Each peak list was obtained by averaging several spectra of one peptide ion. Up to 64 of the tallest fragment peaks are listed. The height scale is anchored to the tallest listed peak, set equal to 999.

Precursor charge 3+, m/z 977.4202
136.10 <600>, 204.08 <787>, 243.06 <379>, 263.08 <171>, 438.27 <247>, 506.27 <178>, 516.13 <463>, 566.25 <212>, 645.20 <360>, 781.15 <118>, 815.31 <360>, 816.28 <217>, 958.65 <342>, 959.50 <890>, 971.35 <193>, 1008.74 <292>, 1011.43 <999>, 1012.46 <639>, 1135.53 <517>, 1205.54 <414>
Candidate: VGDFNESTYYM[+15.9949]EGN[+0.9840]TGHPVFETAYGK
Certainty: 65%
Not ruled out: VGDFN[+0.9840]ESTYYM[+15.9949]EGNTGHPVFETAYGK [25%]
The fragments leave the site open.
Matched peaks for the first candidate: 204.08 is y2, 438.27 is y4, 815.31 is y7, 1011.43 is y9, 506.27 is y9++, 1205.54 is y11, 959.50 is y17++, 1008.74 is b18++, 516.13 is b5-NH3, 645.20 is b6-NH3, 971.35 is precursor-H2O+++, 136.10 is immonium Y, 816.28 is y7 isotope, 1012.46 is y9 isotope

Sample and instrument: The sample derives from Zea mays. Fragmentation was done with HCD. Fragment m/z values are accurate only to about 0.5.